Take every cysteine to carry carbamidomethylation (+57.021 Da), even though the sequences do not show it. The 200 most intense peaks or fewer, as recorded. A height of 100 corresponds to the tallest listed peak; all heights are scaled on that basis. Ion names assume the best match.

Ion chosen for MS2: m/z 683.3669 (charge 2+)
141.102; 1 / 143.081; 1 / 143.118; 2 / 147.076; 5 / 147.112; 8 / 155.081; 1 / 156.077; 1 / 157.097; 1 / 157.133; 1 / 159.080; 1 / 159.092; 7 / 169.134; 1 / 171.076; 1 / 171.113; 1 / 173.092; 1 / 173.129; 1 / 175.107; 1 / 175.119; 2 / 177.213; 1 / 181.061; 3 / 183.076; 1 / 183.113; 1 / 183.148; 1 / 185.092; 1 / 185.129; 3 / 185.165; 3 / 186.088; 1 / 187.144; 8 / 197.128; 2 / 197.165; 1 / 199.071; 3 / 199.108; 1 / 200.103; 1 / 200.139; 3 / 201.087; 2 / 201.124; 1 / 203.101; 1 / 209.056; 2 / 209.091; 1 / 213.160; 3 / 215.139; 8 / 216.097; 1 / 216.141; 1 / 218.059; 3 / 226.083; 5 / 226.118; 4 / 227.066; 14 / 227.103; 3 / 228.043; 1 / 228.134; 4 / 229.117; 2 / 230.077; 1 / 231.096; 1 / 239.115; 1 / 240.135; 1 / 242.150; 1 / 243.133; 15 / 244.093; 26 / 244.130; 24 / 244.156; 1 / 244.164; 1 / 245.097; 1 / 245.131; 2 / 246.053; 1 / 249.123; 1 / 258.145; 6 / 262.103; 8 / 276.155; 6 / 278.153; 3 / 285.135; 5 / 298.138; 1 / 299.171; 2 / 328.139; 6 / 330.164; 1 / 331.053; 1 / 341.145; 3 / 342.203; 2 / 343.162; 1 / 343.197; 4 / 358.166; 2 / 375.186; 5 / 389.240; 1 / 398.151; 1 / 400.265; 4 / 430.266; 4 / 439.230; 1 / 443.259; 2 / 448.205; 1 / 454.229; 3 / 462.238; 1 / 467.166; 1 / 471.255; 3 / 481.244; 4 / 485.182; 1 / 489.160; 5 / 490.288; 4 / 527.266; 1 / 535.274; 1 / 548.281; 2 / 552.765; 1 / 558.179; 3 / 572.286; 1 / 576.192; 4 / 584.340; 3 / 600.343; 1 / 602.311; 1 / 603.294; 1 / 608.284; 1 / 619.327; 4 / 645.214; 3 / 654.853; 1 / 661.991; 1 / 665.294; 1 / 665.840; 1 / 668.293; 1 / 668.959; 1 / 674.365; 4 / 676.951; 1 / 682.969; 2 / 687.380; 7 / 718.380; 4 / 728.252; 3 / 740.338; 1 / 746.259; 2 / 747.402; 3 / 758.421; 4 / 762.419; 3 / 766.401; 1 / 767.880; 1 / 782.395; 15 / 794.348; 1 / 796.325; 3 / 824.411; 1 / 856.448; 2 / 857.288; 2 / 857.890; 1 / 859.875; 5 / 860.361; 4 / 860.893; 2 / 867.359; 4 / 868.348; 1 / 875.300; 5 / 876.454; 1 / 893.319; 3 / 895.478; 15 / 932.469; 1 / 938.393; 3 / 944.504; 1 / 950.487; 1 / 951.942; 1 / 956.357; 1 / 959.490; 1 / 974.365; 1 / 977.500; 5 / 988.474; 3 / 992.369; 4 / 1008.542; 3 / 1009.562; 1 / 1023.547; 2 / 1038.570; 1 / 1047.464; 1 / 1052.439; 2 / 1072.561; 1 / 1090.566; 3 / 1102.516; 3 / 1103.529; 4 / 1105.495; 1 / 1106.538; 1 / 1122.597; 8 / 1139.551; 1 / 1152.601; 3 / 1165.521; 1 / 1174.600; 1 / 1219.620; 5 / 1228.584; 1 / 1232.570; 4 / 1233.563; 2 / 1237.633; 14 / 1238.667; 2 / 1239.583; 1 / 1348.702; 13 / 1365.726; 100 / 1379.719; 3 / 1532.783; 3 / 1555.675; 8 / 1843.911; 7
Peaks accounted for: 147.112 [y_1], 226.118 [b_2-H2O], 227.103 [b_2-NH3], 244.130 [b_2], 258.145 [y_2-H2O], 276.155 [y_2], 341.145 [b_3-NH3], 343.162 [DNL internal], 358.166 [b_3], 389.240 [y_3], 439.230 [y_7-H2O^2], 443.259 [a_4], 454.229 [b_4-NH3], 471.255 [b_4], 490.288 [y_4], 584.340 [b_5], 602.311 [y_5-NH3], 619.327 [y_5], 674.365 [parent-H2O^2], 747.402 [b_6], 782.395 [y_6], 876.454 [b_7], 895.478 [y_7], 959.490 [b_8-H2O], 977.500 [b_8], 1008.542 [y_8], 1072.561 [b_9-H2O], 1090.566 [b_9], 1122.597 [y_9], 1219.620 [b_10], 1237.633 [y_10], 1365.726 [parent]
Match: KDNLLYETLEK [very high, 99%]
Mods: none; Elemental formula: C61H100N14O21; Theoretical neutral mass: 1364.7187 Da; Precursor mass error: +0.4 ppm; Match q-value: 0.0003; Protein match: Peptidase S54 rhomboid domain-containing protein (NEMVEDRAFT_v1g228143, A7RJJ9); Protein's organism: Nematostella vectensis; Measured neutral mass: 1364.719 Da

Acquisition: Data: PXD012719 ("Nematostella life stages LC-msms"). In terms of species, the sample is from Nematostella vectensis. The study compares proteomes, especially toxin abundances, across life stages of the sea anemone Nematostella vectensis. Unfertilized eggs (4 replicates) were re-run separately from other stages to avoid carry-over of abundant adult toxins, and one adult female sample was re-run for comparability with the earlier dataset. Protein digestion was performed with trypsin. The measurements were made on Q Exactive. Where isotope peaks gave a fragment's charge, it was converted to its singly charged m/z.